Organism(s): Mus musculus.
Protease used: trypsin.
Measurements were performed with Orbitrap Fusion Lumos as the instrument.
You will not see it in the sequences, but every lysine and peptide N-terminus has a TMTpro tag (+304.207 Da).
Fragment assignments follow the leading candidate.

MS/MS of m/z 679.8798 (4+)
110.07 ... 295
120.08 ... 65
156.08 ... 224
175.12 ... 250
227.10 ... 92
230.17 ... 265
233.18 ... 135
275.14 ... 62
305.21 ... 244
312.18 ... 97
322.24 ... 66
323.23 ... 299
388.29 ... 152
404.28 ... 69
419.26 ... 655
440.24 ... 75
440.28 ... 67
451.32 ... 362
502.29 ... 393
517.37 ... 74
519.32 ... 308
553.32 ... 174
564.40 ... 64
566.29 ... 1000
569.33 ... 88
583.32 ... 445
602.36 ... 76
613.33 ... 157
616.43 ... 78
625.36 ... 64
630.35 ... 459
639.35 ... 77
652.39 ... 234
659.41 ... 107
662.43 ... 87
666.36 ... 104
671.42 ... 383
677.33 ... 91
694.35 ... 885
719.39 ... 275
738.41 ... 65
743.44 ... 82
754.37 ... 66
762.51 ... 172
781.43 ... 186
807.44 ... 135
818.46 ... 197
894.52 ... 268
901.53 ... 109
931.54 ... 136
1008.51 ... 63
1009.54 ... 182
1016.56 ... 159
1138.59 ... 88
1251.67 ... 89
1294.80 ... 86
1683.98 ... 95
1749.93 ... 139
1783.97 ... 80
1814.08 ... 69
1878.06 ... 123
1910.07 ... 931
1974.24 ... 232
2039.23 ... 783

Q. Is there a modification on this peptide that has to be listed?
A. Modified: yes (oxidation on M2).

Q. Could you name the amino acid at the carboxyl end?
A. R, arginine.

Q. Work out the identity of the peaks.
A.
175.12 y1 +R
312.18 y2 +H
440.24 y3 +Q
553.32 y4 +I
652.39 y5 +V
781.43 y6 +E
894.52 y7 +L
1009.54 y8 +D
1138.59 y9 +E
1251.67 y10 +L
1683.98 y11 +K
1910.07 y13 +PE
419.26 b1 +N
566.29 b2 +M(ox)
694.35 b3 +Q
807.44 b4 +I
502.29 b2-CH4SO
630.35 b3-CH4SO
677.33 b3-NH3
743.44 b4-CH4SO
666.36 a3
227.10 int. PE
659.41 int. PEK
901.53 int. PEKLE
1016.56 int. PEKLED
110.07 imm H
305.21 tag ion

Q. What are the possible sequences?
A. NM(ox)QIPEKLEDLEVIQHR (prob. 0.99)

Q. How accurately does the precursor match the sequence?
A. The expected m/z is 679.8791, making the error +1.0 ppm.

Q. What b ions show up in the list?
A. b1, b2, b3 and b4.

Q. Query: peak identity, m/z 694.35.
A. m/z 694.35 = b3; the first 3 residues (NMQ), charge 1+.

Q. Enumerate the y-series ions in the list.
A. y1, y2, y3, y4, y5, y6, y7, y8, y9, y10, y11 and y13.